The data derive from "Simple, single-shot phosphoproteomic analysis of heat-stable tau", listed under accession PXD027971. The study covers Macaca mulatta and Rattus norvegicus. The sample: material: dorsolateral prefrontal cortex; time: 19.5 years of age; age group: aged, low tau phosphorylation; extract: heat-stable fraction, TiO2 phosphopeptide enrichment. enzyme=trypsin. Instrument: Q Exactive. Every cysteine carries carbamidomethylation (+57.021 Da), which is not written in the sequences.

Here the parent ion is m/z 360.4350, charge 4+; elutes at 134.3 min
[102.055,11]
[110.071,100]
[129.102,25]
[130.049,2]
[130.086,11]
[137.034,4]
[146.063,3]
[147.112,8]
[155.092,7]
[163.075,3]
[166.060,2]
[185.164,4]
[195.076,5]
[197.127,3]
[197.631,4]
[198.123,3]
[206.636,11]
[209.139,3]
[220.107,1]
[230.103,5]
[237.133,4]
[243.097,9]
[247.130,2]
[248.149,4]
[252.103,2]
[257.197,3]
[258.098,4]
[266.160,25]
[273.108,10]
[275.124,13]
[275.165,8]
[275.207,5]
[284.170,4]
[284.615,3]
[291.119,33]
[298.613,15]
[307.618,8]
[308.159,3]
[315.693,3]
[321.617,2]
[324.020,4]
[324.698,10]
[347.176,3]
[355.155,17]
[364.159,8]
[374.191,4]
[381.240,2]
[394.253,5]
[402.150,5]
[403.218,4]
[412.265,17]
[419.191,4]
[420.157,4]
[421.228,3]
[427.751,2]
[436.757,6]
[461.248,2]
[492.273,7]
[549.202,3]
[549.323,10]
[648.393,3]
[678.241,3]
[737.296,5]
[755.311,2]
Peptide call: H(ox)HEEEIVHHKK, 40%; else HH(ox)EEEIVHHKK, 35%
These differ only in where the modification sits.
Observed mass: 1437.711 Da
Labelled peaks, assuming the first:
110.07,Imm-H
291.12,b2
129.10,y1-H2O
266.16,int(HK)
412.27,y3
275.12,int(HH)
130.09,y1-NH3
102.06,Imm-E
206.64,y3(2+)
273.11,b2-H2O
324.70,y5(2+)
549.32,y4
147.11,y1
275.17,y4(2+)
436.76,y7-H2O(2+)
275.21,y2
394.25,y3-H2O
402.15,b3-H2O
237.13,int(VH)
420.16,b3
403.22,int(HHK)
374.19,int(VHH)
549.20,b4
198.12,y3-NH3(2+)
257.20,y2-H2O
146.06,b2(2+)
209.14,int(VH-CO)
648.39,y5
678.24,b5
381.24,y6(2+)
247.13,int(HH-CO)